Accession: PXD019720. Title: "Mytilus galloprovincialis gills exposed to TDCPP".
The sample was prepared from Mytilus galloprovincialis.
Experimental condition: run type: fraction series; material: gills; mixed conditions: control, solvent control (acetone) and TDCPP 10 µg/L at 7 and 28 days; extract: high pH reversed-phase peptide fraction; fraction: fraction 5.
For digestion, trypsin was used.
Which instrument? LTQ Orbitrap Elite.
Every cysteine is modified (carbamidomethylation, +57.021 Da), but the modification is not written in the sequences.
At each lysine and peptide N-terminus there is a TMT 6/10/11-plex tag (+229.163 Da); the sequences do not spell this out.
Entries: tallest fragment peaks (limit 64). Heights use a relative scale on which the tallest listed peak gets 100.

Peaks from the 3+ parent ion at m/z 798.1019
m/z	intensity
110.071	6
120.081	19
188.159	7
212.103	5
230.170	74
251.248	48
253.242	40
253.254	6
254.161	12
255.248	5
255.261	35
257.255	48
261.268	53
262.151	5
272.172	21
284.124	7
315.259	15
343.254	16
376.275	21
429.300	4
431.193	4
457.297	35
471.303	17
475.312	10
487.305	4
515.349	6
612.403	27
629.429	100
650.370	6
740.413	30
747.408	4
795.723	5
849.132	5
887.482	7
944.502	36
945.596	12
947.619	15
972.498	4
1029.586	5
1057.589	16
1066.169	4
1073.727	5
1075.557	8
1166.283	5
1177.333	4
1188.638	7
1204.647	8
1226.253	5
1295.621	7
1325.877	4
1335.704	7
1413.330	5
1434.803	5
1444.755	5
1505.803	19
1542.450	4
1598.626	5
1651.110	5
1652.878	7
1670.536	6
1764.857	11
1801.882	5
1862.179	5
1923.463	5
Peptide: INPGEFGLFLSDEDPRK
Chance of being right: 99%
Modified residues: only the fixed ones
Monoisotopic mass: 2391.2840 Da
Explained intensity: 53%
Cleavages seen: 10 of 16
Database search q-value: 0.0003
Species: Mytilus galloprovincialis
Neutral mass: 2391.284 Da
Order taken from the database: P3-E5, S11-D14, P15-R16
Identified fragments: 120.08 immonium F, 212.10 internal-NP, 230.17 tag ion, 254.16 internal-PR, 284.12 internal-PGE, 315.26 a1+, 343.25 b1+, 376.28 y1+, 429.30 a2+, 431.19 internal-PGEF, 457.30 b2+, 515.35 y2-NH3+, 612.40 y3-NH3+, 629.43 y3+, 740.41 b5+, 887.48 b6+, 944.50 b7+, 1029.59 a8+, 1057.59 b8+, 1075.56 y7+, 1188.64 y8+, 1204.65 b9+, 1335.70 y9+, 1505.80 y11+, 1652.88 y12+